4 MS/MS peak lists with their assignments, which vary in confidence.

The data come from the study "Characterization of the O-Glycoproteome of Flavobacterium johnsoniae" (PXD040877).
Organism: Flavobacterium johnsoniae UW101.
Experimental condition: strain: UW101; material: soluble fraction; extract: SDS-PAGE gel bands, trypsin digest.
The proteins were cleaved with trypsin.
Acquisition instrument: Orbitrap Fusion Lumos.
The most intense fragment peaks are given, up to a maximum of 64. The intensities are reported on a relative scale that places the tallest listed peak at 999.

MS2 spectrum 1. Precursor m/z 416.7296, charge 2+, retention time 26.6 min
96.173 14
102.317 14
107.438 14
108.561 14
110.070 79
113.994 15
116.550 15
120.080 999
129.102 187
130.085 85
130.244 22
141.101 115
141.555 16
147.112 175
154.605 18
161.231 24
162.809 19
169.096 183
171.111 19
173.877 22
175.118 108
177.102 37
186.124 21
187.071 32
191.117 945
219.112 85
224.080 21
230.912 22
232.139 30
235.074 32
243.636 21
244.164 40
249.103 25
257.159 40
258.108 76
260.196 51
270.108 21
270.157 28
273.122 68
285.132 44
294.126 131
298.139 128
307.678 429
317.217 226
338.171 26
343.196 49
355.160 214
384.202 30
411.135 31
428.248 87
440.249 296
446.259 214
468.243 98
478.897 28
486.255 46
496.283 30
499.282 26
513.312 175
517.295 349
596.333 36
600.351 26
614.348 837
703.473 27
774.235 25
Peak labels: [(120.080, "F immonium"), (129.102, "y1-H2O"), (130.085, "y1-NH3"), (141.101, "internal PA-CO"), (147.112, "y1"), (169.096, "internal PA"), (171.111, "internal GL"), (187.071, "internal EG"), (191.117, "a2"), (219.112, "b2"), (258.108, "internal AEG"), (260.196, "y2"), (298.139, "internal PAE"), (307.678, "y6++"), (317.217, "y3"), (355.160, "internal PAEG"), (428.248, "y4-H2O"), (446.259, "y4"), (468.243, "internal PAEGL"), (499.282, "y5-H2O"), (517.295, "y5"), (596.333, "y6-H2O"), (614.348, "y6")]
Candidate: AFPAEGLK
How sure: firm
Other candidates: nothing close
Molecular formula: C39H61N9O11 | Calculated mass: 831.4491 Da | Residues the ladder does not order: A1-F2

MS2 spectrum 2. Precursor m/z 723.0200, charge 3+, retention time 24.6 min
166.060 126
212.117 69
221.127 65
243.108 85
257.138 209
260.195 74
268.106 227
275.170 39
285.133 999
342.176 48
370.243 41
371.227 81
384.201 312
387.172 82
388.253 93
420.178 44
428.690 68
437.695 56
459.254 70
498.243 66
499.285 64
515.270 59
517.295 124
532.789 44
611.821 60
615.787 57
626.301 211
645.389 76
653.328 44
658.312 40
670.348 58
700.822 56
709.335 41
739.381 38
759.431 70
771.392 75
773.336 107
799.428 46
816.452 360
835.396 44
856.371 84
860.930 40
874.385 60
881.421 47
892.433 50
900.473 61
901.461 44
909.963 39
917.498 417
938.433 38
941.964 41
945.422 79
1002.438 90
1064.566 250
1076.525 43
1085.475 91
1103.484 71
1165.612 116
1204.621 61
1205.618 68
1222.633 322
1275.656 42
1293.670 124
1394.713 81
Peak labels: [(243.108, "internal NQ"), (257.138, "a2"), (260.195, "y2"), (285.133, "b2"), (342.176, "internal VNQ"), (370.243, "y3-H2O"), (371.227, "y3-NH3"), (384.201, "b3"), (387.172, "b6++"), (388.253, "y3"), (428.690, "b7-H2O++"), (437.695, "b7++"), (459.254, "y8++"), (498.243, "b4"), (499.285, "y4-H2O"), (517.295, "y4"), (532.789, "y9++"), (611.821, "y11++"), (626.301, "b5"), (645.389, "y5"), (709.335, "b6-CH4SO"), (759.431, "y6"), (773.336, "b6"), (799.428, "y7-NH3"), (816.452, "y7"), (856.371, "b7-H2O"), (874.385, "b7"), (881.421, "b8-CH4SO"), (892.433, "y16++"), (900.473, "y8-NH3"), (909.963, "y17-CH4SO++"), (917.498, "y8"), (941.964, "y17++"), (945.422, "b8"), (1002.438, "b9"), (1064.566, "y9"), (1085.475, "b10-H2O"), (1103.484, "b10"), (1165.612, "y10"), (1204.621, "y11-H2O"), (1205.618, "y11-NH3"), (1222.633, "y11"), (1275.656, "y12-H2O"), (1293.670, "y12"), (1394.713, "y13")]
Candidate: FHVNQM(+15.99)TAGTFTGNKEQLK
How sure: firm
Other candidates: nothing close
Molecular formula: C94H147N27O30S | Calculated mass: 2166.0528 Da | Residues the ladder does not order: F1-H2, L18-K19

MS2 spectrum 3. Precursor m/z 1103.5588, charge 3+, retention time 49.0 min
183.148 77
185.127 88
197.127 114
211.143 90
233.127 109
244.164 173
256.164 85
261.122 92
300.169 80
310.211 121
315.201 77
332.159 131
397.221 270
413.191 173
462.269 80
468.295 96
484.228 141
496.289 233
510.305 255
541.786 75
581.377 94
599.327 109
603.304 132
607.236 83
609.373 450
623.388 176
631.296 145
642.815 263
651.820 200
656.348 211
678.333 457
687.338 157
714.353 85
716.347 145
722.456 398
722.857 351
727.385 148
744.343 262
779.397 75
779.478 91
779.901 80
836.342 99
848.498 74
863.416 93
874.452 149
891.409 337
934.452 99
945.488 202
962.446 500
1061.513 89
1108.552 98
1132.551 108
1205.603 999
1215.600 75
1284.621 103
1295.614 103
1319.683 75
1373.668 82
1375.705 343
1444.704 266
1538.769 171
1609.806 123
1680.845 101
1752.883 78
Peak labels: [(183.148, "internal PI-CO"), (185.127, "internal AL"), (197.127, "b2"), (211.143, "internal PI"), (233.127, "internal PY-CO"), (244.164, "y2"), (256.164, "internal AAL"), (261.122, "internal PY"), (300.169, "y5++"), (310.211, "b3"), (315.201, "y3"), (332.159, "internal PYA"), (397.221, "internal PIW"), (413.191, "internal FAGH"), (462.269, "y4"), (468.295, "a4"), (496.289, "b4"), (510.305, "internal PIWI"), (581.377, "a5"), (599.327, "y5"), (603.304, "y11++"), (609.373, "b5"), (623.388, "internal PIWIL"), (656.348, "y6"), (722.456, "b6"), (727.385, "y7"), (779.478, "b7"), (848.498, "b8-H2O"), (874.452, "y8"), (945.488, "y9"), (1108.552, "y10"), (1205.603, "y11"), (1215.600, "b11"), (1284.621, "b12-H2O"), (1373.668, "b13"), (1375.705, "y13"), (1444.704, "b14"), (1538.769, "y14"), (1609.806, "y15"), (1680.845, "y16"), (1752.883, "b18-H2O")]
Candidate: VPIWILGSSM(+15.99)DSAALAAAYGLPYAFAGHFAPK
How sure: fair
Other candidates: PVIWILGSSM(+15.99)DSAALAAAYGLPYAFAGHFAPK - speculative

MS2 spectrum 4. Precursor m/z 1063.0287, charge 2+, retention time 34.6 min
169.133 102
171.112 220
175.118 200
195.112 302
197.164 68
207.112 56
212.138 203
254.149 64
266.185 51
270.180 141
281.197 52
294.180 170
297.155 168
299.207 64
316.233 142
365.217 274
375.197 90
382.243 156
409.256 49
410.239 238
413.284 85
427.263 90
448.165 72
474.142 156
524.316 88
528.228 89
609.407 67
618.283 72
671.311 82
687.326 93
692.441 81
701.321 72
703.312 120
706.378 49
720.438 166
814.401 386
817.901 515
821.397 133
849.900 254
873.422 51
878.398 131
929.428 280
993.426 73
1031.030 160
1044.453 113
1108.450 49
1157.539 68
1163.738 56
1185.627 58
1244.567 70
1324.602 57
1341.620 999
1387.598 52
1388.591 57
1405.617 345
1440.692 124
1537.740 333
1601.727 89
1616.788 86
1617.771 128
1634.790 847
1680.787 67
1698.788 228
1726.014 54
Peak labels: [(175.118, "y1"), (281.197, "b3-H2O"), (294.180, "internal PPV"), (299.207, "b3"), (375.197, "y3"), (409.256, "b4-H2O"), (410.239, "b4-NH3"), (427.263, "b4"), (524.316, "b5"), (528.228, "internal PSLDD"), (618.283, "y5"), (671.311, "y12-CH4SO++"), (692.441, "a7"), (701.321, "y6-CH4SO"), (703.312, "y12++"), (720.438, "b7"), (814.401, "y7-CH4SO"), (817.901, "y15-CH4SO++"), (849.900, "y15++"), (878.398, "y7"), (929.428, "y8-CH4SO"), (993.426, "y8"), (1031.030, "p-CH4SO++"), (1044.453, "y9-CH4SO"), (1108.450, "y9"), (1157.539, "y10-CH4SO"), (1244.567, "y11-CH4SO"), (1341.620, "y12-CH4SO"), (1387.598, "y12-H2O"), (1388.591, "y12-NH3"), (1405.617, "y12"), (1440.692, "y13-CH4SO"), (1537.740, "y14-CH4SO"), (1601.727, "y14"), (1634.790, "y15-CH4SO"), (1680.787, "y15-H2O"), (1698.788, "y15")]
Candidate: KGLQPPVPSLDDIM(+15.99)NEAER
How sure: firm
Other candidates: nothing close
Molecular formula: C90H149N25O32S | Calculated mass: 2124.0521 Da | Residues the ladder does not order: K1-L3, P6-V7, P8-L10, I13-M14, N15-E16, A17-E18